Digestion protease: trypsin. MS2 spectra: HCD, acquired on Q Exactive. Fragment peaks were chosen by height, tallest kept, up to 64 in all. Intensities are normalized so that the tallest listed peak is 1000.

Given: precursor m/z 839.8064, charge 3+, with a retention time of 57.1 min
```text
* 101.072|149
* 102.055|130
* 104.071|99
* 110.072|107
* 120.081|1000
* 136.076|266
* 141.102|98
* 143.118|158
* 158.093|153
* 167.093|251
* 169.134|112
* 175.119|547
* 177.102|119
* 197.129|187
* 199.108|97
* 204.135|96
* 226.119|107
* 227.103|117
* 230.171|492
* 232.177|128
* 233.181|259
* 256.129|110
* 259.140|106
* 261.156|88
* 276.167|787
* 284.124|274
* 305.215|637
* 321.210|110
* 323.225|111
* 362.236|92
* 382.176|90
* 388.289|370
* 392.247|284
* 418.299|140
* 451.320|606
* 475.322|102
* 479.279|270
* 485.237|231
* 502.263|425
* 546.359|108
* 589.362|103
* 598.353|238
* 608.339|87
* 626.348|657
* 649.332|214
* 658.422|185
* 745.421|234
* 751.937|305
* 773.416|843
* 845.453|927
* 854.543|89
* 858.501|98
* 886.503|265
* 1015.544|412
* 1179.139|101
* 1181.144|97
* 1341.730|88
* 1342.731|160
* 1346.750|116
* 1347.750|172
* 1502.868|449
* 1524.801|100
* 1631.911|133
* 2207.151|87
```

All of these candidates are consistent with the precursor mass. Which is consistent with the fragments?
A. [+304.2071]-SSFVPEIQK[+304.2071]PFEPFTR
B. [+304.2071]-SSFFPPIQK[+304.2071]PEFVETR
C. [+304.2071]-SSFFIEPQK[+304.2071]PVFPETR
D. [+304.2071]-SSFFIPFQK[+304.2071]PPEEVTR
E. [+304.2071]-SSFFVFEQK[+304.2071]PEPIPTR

[+304.2071]-SSFFIEPQK[+304.2071]PVFPETR, labeled C. How many b and y ions does each candidate match? 6 for A, 6 for B, 14 for C, 8 for D and 6 for E.

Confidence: 99%
Peak annotations: 120.081 [immonium F]; 845.453 [y7]; 773.416 [b4]; 276.167 [y2]; 626.348 [b3]; 305.215 [cleaved tag]; 175.119 [y1]; 1502.868 [y10]; 502.263 [y4]; 1015.544 [b6]; 751.937 [y10^2+]; 392.247 [b1]; 479.279 [b2]; 886.503 [b5]; 598.353 [a3]; 745.421 [a4]; 485.237 [y4-NH3]; 649.332 [y5]; 197.129 [int(PV)]; 658.422 [int(PQK[+304.2071])]; 158.093 [y1-NH3]; 101.072 [immonium Q]; 1631.911 [y11]; 102.055 [immonium E]; 227.103 [int(EP)]; 169.134 [int(PV-CO)]; 226.119 [int(PQ)]; 259.140 [y2-NH3]; 858.501 [a5]; 199.108 [int(EP-CO)]; 382.176 [int(SFF)]; 854.543 [int(PQK[+304.2071]PV)]; 608.339 [b3-H2O]